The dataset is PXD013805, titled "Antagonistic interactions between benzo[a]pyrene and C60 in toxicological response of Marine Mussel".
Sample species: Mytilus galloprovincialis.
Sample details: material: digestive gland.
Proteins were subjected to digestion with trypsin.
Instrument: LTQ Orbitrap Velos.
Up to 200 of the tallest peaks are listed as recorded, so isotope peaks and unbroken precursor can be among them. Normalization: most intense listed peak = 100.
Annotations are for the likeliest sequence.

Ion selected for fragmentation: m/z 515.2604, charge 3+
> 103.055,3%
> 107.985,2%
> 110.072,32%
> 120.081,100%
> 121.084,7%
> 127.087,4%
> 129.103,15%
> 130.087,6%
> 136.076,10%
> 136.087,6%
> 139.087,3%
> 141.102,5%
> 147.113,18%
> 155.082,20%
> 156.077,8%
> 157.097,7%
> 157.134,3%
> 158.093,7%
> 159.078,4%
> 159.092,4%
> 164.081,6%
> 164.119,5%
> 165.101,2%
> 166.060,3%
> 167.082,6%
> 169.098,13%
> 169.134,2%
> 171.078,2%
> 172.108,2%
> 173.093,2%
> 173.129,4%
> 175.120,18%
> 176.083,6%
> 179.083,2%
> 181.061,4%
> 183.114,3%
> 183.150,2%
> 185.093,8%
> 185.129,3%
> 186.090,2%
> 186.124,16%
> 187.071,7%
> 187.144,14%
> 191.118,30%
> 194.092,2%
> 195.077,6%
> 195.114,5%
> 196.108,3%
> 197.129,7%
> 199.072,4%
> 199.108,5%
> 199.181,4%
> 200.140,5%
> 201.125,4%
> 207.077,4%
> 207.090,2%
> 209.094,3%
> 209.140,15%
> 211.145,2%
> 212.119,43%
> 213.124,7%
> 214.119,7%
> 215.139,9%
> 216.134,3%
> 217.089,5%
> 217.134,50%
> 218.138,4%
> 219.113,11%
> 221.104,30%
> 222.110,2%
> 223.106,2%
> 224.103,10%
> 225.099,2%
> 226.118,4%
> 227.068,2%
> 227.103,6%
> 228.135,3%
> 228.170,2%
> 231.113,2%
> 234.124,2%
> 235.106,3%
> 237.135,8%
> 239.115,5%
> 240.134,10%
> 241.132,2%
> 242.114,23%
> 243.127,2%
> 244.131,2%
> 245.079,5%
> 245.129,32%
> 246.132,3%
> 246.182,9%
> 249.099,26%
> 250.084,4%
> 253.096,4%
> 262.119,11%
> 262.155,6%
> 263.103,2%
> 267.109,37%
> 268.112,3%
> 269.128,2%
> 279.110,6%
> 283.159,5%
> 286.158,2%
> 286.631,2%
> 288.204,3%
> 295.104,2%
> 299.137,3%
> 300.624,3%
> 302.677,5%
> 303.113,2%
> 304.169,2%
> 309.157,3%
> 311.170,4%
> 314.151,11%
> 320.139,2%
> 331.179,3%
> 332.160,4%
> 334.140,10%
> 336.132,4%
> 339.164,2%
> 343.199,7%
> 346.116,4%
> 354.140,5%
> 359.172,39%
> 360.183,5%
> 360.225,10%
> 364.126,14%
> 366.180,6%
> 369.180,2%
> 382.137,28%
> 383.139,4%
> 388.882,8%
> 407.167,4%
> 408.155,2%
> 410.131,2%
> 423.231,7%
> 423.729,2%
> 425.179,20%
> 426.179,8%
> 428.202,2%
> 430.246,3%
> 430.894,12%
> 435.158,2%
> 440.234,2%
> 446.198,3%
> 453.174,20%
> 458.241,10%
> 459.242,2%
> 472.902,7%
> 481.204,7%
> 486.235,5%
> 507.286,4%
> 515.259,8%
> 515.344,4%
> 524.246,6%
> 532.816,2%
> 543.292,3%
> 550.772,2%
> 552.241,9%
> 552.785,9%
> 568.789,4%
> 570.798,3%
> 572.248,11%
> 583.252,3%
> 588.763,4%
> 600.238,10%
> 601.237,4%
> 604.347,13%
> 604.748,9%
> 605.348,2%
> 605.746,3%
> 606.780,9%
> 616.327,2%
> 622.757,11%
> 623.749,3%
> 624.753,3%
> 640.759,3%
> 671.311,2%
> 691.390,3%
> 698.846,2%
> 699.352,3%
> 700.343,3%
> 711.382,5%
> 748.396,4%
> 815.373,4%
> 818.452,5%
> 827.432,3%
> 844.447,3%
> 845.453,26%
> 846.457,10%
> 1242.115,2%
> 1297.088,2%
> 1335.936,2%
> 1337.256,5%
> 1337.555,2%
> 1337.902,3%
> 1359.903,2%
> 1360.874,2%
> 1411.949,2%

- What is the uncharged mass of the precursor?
  1542.759 Da, obtained as 3 × (m/z − 1.00728).

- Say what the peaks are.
  147.113 (y1); 246.182 (y2); 360.225 (y3); 604.347 (y5); 302.677 (y5^2+); 748.396 (y7); 845.453 (y8); 423.231 (y8^2+); 698.846 (y13^2+); 219.113 (b2); 334.140 (b3); 600.238 (b5); 300.624 (b5^2+); 129.103 (y1-18); 130.087 (y1-17); 228.170 (y2-18); 343.199 (y3-17); 191.118 (a2); 572.248 (a5); 515.259 (precursor^3+); 224.103 (int PGS-18); 242.114 (int PGS); 314.151 (int SPF-18); 332.160 (int SPF); 339.164 (int PGSP); 359.172 (int PFN); 364.126 (int DEH-18); 366.180 (int EHV); 382.137 (int DEH); 453.174 (int ADEH); 458.241 (int PFNV); 481.204 (int DEHV); 486.235 (int PGSPF); 110.072 (imm. H); 120.081 (imm. F); 121.084 (imm. F isotope); 383.139 (int DEH isotope); 423.729 (y8^2+ isotope); 459.242 (int PFNV isotope); 601.237 (b5 isotope); 605.348 (y5 isotope); 699.352 (y13^2+ isotope); 846.457 (y8 isotope)

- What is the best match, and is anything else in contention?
  FADEHVPGSPFNVK (prob. 99%)

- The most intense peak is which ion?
  The annotation at m/z 120.081 is imm. F, which stands for the immonium ion of phenylalanine.